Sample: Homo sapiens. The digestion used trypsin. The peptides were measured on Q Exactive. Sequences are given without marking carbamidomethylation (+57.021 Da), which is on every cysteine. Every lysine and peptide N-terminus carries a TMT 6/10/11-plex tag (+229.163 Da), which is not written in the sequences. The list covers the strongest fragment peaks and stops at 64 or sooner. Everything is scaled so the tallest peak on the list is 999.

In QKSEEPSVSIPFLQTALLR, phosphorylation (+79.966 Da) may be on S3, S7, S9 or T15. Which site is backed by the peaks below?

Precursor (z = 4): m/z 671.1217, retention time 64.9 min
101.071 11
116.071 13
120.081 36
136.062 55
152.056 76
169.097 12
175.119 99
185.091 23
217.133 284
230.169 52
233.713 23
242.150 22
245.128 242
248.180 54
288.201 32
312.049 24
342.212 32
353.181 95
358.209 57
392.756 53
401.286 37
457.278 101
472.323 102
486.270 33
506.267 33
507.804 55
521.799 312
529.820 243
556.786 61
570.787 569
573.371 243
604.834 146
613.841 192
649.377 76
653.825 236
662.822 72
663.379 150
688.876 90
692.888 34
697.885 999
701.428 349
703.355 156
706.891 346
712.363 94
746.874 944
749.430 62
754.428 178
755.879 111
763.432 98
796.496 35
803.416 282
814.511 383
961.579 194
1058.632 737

The ions b4++ at 506.267 and b5++ at 570.787 fit S3 and not S7. Looking at b4++ at 506.267, b5++ at 570.787 and b8++ at 712.363, the match is with S3, not with S9. Judged by b5++ at 570.787, y7+ at 814.511 and y9+ at 1058.632, the fit is to S3 and not to T15. So it is S3: QKS[Phospho]EEPSVSIPFLQTALLR.

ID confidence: 99%
Fragment ions: 746.87 b9-H2O++ | 1058.63 y9+ | 570.79 b5++ | 814.51 y7+ | 701.43 y6+ | 706.89 b9-H3PO4++ | 521.80 b5-H3PO4++ | 217.13 internal-PF-CO | 803.42 b10-H2O++ | 573.37 y5+ | 529.82 y9++ | 245.13 internal-PF | 653.83 b7-H2O++ | 961.58 y8+ | 613.84 b7-H3PO4++ | 703.36 b8-H2O++ | 663.38 b8-H3PO4++ | 755.88 b9++ | 472.32 y4+ | 457.28 b4-H3PO4++ | 175.12 y1+ | 763.43 b10-H3PO4++ | 712.36 b8++ | 358.21 internal-IPF | 392.76 b3-H3PO4++ | 230.17 intact tag | 401.29 y3+ | 120.08 immonium F | 796.50 y7-H2O+ | 506.27 b4++ | 486.27 internal-PFLQ | 288.20 y2+ | 342.21 y6-H2O++ | 185.09 internal-PS | 242.15 internal-LQ | 101.07 immonium Q